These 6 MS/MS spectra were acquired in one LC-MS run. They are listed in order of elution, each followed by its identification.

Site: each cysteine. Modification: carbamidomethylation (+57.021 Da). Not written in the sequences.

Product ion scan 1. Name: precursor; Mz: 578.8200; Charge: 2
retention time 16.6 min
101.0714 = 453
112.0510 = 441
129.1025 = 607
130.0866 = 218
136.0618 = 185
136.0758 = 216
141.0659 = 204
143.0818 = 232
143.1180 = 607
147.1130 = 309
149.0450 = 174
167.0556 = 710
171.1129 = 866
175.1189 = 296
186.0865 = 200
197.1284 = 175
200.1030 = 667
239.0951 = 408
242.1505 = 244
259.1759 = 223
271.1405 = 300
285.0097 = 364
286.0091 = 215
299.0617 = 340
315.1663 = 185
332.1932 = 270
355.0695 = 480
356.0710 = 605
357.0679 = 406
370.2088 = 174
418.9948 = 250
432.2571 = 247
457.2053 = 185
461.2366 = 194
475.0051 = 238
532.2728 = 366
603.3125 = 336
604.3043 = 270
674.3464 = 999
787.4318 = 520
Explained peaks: 147.11 [y1+ +K], 332.19 [y3+ +NA], 461.24 [y4+ +E], 532.27 [y5+ +A], 603.31 [y6+ +A], 674.35 [y7+ +A], 787.43 [y8+ +I], 171.11 [b2+ +VA], 242.15 [b3+ +A], 370.21 [b4+ +Q], 129.10 [y1-H2O+], 130.09 [y1-NH3+], 315.17 [y3-NH3+], 143.12 [a2+], 271.14 [int(AAQ)], 101.07 [imm. Q]
Best match: VAAQIAAAENAK - 0.99
Modified residues: none
Monoisotopic mass: 1155.6248 Da
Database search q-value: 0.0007
Order not fixed by the main ion series: V1-A2, N10-A11

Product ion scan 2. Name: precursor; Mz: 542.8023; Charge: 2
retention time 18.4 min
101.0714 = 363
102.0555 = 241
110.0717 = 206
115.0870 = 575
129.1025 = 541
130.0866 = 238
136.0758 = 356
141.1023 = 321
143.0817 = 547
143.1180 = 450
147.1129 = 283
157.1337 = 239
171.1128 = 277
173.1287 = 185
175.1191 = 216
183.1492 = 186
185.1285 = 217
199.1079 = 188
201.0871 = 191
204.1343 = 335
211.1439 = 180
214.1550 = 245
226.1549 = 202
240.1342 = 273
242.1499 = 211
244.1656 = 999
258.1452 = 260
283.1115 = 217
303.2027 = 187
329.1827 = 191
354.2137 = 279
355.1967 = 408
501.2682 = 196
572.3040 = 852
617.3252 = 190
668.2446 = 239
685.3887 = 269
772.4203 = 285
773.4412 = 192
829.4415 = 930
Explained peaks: 147.11 [y1+ +K], 244.17 [y2+ +P], 501.27 [y4+ +EQ], 572.30 [y5+ +A], 685.39 [y6+ +I], 772.42 [y7+ +S], 829.44 [y8+ +G], 143.08 [b2+ +AA], 129.10 [y1-H2O+], 130.09 [y1-NH3+], 226.15 [y2-H2O+], 354.21 [y3-H2O+], 355.20 [y3-NH3+], 115.09 [a2+], 143.12 [int(LG-CO)], 157.13 [int(AL-CO)], 171.11 [int(LG)], 185.13 [int(AL)], 201.09 [int(AE)], 240.13 [int(LGS-H2O)], 242.15 [int(ALG)], 258.15 [int(LGS)], 329.18 [int(ALGS)], 101.07 [imm. Q], 102.06 [imm. E]
Best match: AALGSIAEQPK - 0.99
Modified residues: none
Monoisotopic mass: 1083.5924 Da
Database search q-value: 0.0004
Order not fixed by the main ion series: E8-Q9

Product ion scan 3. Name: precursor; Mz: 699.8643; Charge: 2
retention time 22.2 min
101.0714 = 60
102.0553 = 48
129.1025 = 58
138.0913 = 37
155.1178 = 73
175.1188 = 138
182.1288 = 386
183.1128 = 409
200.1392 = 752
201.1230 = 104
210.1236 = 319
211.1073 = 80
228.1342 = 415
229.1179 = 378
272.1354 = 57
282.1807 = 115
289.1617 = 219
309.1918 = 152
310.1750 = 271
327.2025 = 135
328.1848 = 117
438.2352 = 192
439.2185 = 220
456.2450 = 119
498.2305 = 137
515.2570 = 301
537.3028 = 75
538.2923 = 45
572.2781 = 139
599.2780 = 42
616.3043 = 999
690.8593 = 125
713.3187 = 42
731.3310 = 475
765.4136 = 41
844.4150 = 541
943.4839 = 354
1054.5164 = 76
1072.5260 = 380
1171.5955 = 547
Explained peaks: 175.12 [y1+ +R], 289.16 [y2+ +N], 515.26 [y4+ +PE], 616.30 [y5+ +T], 731.33 [y6+ +D], 844.42 [y7+ +I], 943.48 [y8+ +V], 1072.53 [y9+ +E], 1171.60 [y10+ +V], 228.13 [b2+ +QV], 327.20 [b3+ +V], 456.25 [b4+ +E], 272.14 [y2-NH3+], 498.23 [y4-NH3+], 599.28 [y5-NH3+], 713.32 [y6-H2O+], 1054.52 [y9-H2O+], 210.12 [b2-H2O+], 211.11 [b2-NH3+], 309.19 [b3-H2O+], 310.18 [b3-NH3+], 438.24 [b4-H2O+], 439.22 [b4-NH3+], 537.30 [b5-H2O+], 538.29 [b5-NH3+], 765.41 [b7-H2O+], 101.07 [a1+], 200.14 [a2+], 690.86 [parent-H2O++], 201.12 [int(VE-CO)], 229.12 [int(VE)], 328.18 [int(VVE)], 102.06 [imm. E]
Best match: QVVEVIDTPENR - 0.99
Modified residues: none
Monoisotopic mass: 1397.7151 Da
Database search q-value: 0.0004
Order not fixed by the main ion series: Q1-V2, P9-E10

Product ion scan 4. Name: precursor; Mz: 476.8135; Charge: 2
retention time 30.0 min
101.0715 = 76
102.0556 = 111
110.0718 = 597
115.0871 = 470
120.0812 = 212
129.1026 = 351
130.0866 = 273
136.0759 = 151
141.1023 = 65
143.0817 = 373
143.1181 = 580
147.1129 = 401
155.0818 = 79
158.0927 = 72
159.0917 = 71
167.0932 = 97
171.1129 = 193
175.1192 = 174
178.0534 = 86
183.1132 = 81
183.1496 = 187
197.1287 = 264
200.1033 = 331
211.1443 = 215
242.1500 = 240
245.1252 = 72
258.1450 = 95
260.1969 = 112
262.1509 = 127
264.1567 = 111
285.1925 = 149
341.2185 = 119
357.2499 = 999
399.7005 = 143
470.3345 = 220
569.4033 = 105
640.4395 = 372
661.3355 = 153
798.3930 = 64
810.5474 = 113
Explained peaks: 147.11 [y1+ +K], 260.20 [y2+ +L], 357.25 [y3+ +P], 470.33 [y4+ +L], 569.40 [y5+ +V], 640.44 [y6+ +A], 810.55 [y8+ +GI], 143.08 [b2+ +AA], 200.10 [b3+ +G], 129.10 [y1-H2O+], 130.09 [y1-NH3+], 115.09 [a2+], 143.12 [int(GI-CO)], 171.11 [int(GI)], 183.15 [int(LP-CO)], 211.14 [int(LP)], 242.15 [int(AGI)], 341.22 [int(GIAV)]
Best match: AAGIAVLPLK - 0.99
Modified residues: none
Monoisotopic mass: 951.6117 Da
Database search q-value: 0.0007
Order not fixed by the main ion series: none

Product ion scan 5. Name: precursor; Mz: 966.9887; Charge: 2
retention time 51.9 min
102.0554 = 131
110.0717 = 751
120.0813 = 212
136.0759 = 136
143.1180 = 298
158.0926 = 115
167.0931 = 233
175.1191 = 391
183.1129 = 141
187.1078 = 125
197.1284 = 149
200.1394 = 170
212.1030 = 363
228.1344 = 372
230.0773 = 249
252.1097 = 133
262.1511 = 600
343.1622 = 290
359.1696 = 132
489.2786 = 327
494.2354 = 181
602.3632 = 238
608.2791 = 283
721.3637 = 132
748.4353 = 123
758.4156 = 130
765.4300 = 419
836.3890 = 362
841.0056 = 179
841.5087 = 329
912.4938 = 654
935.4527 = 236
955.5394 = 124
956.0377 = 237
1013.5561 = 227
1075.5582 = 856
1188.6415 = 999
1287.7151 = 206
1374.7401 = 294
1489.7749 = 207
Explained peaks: 175.12 [y1+ +R], 489.28 [y4+ +SNL], 602.36 [y5+ +L], 765.43 [y6+ +Y], 912.49 [y7+ +F], 1075.56 [y8+ +Y], 1188.64 [y9+ +L], 1287.72 [y10+ +V], 1374.74 [y11+ +S], 1489.77 [y12+ +D], 228.13 [b2+ +IN], 343.16 [b3+ +D], 158.09 [y1-NH3+], 200.14 [a2+], 187.11 [int(SV)], 230.08 [int(ND)], 120.08 [imm. F], 136.08 [imm. Y]
Best match: INDTDSVLYFYLSNLR - 0.99
Modified residues: none
Monoisotopic mass: 1931.9629 Da
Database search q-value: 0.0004
Order not fixed by the main ion series: I1-N2, S13-L15

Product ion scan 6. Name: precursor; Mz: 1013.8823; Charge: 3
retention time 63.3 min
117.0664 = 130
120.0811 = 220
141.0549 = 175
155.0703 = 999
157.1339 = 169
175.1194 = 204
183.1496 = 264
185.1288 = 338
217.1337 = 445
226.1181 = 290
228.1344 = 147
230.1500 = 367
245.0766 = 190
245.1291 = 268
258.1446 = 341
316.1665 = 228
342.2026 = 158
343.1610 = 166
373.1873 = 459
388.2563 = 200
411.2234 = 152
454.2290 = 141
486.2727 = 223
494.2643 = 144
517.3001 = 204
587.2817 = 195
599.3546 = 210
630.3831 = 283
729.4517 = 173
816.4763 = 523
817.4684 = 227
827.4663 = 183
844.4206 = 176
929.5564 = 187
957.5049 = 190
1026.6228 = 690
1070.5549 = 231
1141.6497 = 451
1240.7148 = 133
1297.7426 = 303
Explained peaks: 388.26 [y3+ +LQK], 517.30 [y4+ +E], 630.38 [y5+ +L], 729.45 [y6+ +V], 816.48 [y7+ +S], 1026.62 [y9+ +PI], 1141.65 [y10+ +D], 1240.71 [y11+ +V], 1297.74 [y12+ +G], 185.13 [b2+ +AL], 844.42 [b8+], 957.50 [b9+ +I], 258.14 [y2-NH3+], 454.23 [b5-H2O+], 157.13 [a2+], 217.13 [int(PF-CO)], 226.12 [int(PQ)], 228.13 [int(AGV)], 245.08 [int(DE)], 245.13 [int(PF)], 316.17 [int(PFA)], 342.20 [int(LLD)], 343.16 [int(AGVD)], 373.19 [int(PQF)], 486.27 [int(PQFI)], 587.28 [int(PFAGVD)], 599.35 [int(PQFIL)], 120.08 [imm. F]
Best match: ALASEPQFILLDEPFAGVDPISVLELQK - 0.90
Modified residues: none
Monoisotopic mass: 3038.6216 Da
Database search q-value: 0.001
Order not fixed by the main ion series: A1-L2, A3-F8, L10-A16, P20-I21, L26-K28

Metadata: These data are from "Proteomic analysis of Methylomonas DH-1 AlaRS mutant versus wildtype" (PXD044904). organism=Methylomonas sp. Cell lysate proteins (100 µg) in TEAB reduced with DTT, alkylated with IAA, trypsin-digested, desalted on Oasis HLB; nanoLC on PepMap C18 50 cm, 130 min gradient; Q Exactive Plus positive mode, data-dependent top 12. Experimental condition: strain: DH-1; material: cells; medium: nitrate mineral salts medium with 20% methane. The protease here was trypsin. Spectra from Q Exactive Plus, fragmentation method HCD.